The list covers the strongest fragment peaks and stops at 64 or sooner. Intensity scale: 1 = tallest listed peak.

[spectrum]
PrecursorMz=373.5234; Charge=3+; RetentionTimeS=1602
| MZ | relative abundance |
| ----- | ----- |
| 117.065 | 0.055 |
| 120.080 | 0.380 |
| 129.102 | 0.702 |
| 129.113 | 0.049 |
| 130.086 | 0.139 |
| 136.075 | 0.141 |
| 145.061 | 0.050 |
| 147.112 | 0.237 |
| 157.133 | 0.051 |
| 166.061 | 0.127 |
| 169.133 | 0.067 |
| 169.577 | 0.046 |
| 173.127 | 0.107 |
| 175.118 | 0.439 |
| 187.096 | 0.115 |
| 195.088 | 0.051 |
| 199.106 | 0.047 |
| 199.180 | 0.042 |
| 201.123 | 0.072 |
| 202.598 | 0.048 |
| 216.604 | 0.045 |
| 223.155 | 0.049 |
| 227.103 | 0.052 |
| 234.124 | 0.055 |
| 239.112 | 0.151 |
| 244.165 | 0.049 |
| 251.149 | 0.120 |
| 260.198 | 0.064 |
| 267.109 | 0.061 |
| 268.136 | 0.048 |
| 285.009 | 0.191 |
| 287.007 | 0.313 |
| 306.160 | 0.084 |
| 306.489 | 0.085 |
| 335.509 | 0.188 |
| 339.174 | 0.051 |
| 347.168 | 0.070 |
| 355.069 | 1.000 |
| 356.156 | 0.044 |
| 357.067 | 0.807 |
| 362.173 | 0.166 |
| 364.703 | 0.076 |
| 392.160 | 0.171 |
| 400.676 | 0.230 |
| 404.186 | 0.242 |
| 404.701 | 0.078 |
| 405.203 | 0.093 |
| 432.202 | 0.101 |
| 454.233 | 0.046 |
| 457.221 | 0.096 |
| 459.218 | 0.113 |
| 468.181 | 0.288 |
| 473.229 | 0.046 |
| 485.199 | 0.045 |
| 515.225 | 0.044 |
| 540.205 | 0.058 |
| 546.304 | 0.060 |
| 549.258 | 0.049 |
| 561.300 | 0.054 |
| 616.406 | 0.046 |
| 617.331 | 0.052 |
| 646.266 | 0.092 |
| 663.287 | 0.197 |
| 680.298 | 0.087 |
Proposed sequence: NPVKFEGGDR
Confidence: 99%
PTMs: none
Formula: C48H75N15O16
Calculated monoisotopic mass: 1117.5516 Da
Error: -2.9 ppm
Explained intensity: 19%
Order not fixed by the main ion series: F5-E6, G8-D9
Fragment ions:
ion	m/z
imm(F)	120.08
imm(R)	129.11
y_1	175.12
y_4++	202.60
y_9+++	335.51
y_3	347.17
y_4	404.19
y_7++	404.70
y_8++	454.23
y_5-H2O	515.23
y_6	680.30

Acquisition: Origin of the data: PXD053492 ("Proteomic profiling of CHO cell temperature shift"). Source organism: Cricetulus griseus. Proteolysis was carried out with trypsin. Acquisition: HCD on Orbitrap Eclipse.